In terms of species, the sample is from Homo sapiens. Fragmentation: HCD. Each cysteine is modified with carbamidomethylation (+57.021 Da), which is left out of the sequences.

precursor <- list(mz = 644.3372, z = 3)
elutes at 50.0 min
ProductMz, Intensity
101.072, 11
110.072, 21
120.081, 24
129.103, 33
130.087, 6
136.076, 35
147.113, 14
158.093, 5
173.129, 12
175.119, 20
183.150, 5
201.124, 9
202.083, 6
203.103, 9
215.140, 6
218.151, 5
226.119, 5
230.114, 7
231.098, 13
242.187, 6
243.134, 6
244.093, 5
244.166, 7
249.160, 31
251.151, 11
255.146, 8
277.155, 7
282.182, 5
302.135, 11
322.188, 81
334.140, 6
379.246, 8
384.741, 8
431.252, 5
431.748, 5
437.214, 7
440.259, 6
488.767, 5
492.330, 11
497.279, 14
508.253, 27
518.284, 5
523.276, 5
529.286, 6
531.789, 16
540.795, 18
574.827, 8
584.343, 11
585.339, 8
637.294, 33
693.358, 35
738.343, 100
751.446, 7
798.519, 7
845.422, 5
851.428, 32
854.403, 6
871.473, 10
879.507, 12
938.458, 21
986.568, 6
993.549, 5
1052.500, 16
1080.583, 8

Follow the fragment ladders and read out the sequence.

Neutral mass 1929.990 Da (precursor m/z 644.3372, 3+).

The y series goes from the C-terminus, and its starting value is water plus a proton (19.018):
y1 175.119: +156.101 = R
y2 322.188: +147.069 = F
y3 437.214: +115.026 = D
y4 508.253: +71.039 = A
y5 637.294: +129.041 = E
y6 738.343: +101.049 = T
y7 851.428: +113.085 = L/I
y8 938.458: +87.030 = S
y9 1052.500: +114.042 = N
MH+ - last y ion: 878.50 = residues left unassigned

We read the b series from the N-terminus, starting from a proton (1.007):
b2 242.187: +241.180 = a gap that fits K + L/I (order open)
b3 379.246: +137.059 = H
b4 492.330: +113.084 = L/I
b? 751.446: +259.116 = a gap that fits C(+57.02) + V, or K + M, or M + Q (order open)
b? 879.507: +128.061 = Q
b? 993.549: +114.042 = N
b? 1080.583: +87.034 = S

These singly charged ions give only part of the sequence: [241.180 Da]HL[259.116 Da]QNSLTEADFR. I and L are not distinguished.

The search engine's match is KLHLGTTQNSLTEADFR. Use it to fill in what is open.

241.180 = KL (calculated 241.179)
259.116 = GTT (calculated 259.117)
Peptide mass: 1929.991 Da (calculated).

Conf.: 99%
Peak identities:
175.119: y1
322.188: y2
437.214: y3
508.253: y4
637.294: y5
738.343: y6
851.428: y7
938.458: y8
1052.500: y9
845.422: y15²⁺
242.187: b2
379.246: b3
492.330: b4
751.446: b7
879.507: b8
440.259: b8²⁺
993.549: b9
497.279: b9²⁺
1080.583: b10
540.795: b10²⁺
158.093: y1-NH3
431.252: b8-H2O²⁺
431.748: b8-NH3²⁺
488.767: b9-NH3²⁺
531.789: b10-H2O²⁺
173.129: internal SL-CO
201.124: internal SL
202.083: internal NS
203.103: internal TT
215.140: internal LT
230.114: internal TQ
231.098: internal TE
251.151: internal LH
302.135: internal TEA
334.140: internal ADF
101.072: Q immonium
110.072: H immonium
120.081: F immonium